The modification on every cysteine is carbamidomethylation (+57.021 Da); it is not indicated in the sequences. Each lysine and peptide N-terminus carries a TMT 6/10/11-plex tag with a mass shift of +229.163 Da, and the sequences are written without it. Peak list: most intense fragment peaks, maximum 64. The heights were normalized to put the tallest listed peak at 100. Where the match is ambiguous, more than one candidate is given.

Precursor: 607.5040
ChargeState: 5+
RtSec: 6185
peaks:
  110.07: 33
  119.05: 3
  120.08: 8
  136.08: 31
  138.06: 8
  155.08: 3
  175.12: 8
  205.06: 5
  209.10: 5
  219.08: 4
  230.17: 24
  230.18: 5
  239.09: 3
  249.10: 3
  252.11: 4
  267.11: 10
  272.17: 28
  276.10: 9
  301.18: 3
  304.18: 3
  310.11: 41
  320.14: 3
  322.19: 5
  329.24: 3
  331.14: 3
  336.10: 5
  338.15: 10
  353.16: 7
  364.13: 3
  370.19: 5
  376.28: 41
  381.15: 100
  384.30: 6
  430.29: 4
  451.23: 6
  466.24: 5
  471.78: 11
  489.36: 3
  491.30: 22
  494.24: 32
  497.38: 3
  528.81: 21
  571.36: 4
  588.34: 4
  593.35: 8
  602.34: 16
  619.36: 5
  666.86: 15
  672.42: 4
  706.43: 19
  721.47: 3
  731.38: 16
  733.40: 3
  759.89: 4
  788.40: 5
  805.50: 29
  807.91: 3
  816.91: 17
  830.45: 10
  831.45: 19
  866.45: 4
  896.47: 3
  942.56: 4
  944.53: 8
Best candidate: VTYLVHNFEEGGGVAMGM[Oxidation]YNQDK
Estimated confidence: 65%
Also possible: VTYLVHNFEEGGGVAM[Oxidation]GMYNQDK 35%
The fragments leave the site open.
Protein match: Isocitrate dehydrogenase [NADP] cytoplasmic (IDH1, O75874)
Residues: 165-187
Taxon: Homo sapiens
Measured neutral mass: 3032.484 Da
Ion assignments under the best match:
y1+: 376.28
y2+: 491.30
y3+: 619.36
y4+: 733.40
y5+: 896.47
b1+: 329.24
b2+: 430.29
b3+: 593.35
b4+: 706.43
b5+: 805.50
b6+: 942.56
b6++: 471.78
b7++: 528.81
b8++: 602.34
b9++: 666.86
b10++: 731.38
b11++: 759.89
b12++: 788.40
b13++: 816.91
b14++: 866.45
y3-H2O++: 301.18
b13-H2O++: 807.91
internal-GM[Oxidation]: 205.06
internal-HN: 252.11
internal-MGM[Oxidation]: 336.10
H immonium: 110.07
F immonium: 120.08
Y immonium: 136.08
cleaved tag: 230.17

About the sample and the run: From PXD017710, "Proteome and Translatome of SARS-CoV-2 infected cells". The sample originates from Homo sapiens. Cleaved with trypsin. Instrument: Q Exactive HF, HCD.